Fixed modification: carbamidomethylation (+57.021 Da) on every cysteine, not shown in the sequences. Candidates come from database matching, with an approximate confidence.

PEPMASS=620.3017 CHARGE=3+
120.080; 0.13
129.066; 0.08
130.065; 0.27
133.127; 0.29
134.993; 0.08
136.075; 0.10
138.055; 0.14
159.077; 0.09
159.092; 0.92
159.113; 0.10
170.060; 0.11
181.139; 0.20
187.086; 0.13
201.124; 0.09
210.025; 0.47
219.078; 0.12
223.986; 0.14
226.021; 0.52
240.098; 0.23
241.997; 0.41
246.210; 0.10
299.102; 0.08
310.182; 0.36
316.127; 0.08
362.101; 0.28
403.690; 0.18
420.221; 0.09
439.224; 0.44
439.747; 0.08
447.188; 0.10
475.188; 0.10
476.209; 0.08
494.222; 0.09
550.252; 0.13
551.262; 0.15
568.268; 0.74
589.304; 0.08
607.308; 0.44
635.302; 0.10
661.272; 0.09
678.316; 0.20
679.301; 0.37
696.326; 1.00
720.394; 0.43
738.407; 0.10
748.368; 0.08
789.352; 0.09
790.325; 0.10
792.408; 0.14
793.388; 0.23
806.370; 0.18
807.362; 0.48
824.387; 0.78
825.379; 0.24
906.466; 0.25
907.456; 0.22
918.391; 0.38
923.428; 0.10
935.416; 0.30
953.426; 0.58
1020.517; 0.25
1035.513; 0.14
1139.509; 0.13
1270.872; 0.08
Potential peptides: {"IK[Label:2H(4)]DMDLWEQQEEER[Label:13C(6)]": "secure"}
Chemical formula: C72[13C]6H117[2H]4N21O29S; Theoretical neutral mass: 1857.8812 Da; Error: +1.1 ppm; Source protein: Eukaryotic translation initiation factor 3 subunit A (EIF3A, Q14152); Position in protein: 719-732; Taxon: Homo sapiens; Observed mass: 1857.883 Da; Residues whose order the peaks leave open: I1-K2, D3-D5
Identified fragments:
| m/z | ion |
|---|---|
| 181.139 | y1 |
| 310.182 | y2 |
| 439.224 | y3 |
| 568.268 | y4 |
| 696.326 | y5 |
| 824.387 | y6 |
| 953.426 | y7 |
| 1139.509 | y8 |
| 246.210 | b2 |
| 607.308 | b5 |
| 720.394 | b6 |
| 906.466 | b7 |
| 1035.513 | b8 |
| 550.252 | y4-H2O |
| 678.316 | y5-H2O |
| 679.301 | y5-NH3 |
| 806.370 | y6-H2O |
| 807.362 | y6-NH3 |
| 403.690 | y6-H2O²⁺ |
| 935.416 | y7-H2O |
| 316.127 | internal WE |
| 362.101 | internal DMD |
| 475.188 | internal DMDL |
| 494.222 | internal K[Label:2H(4)]DMD |
| 159.092 | immonium W |

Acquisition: Sample organism: Homo sapiens. The sample: strain: HEK293T; material: cells; extract: FLAG pull-down of PP7-tagged RNA. Protease used: trypsin. Mass spectrometer: Orbitrap Fusion. Fragmentation method: HCD.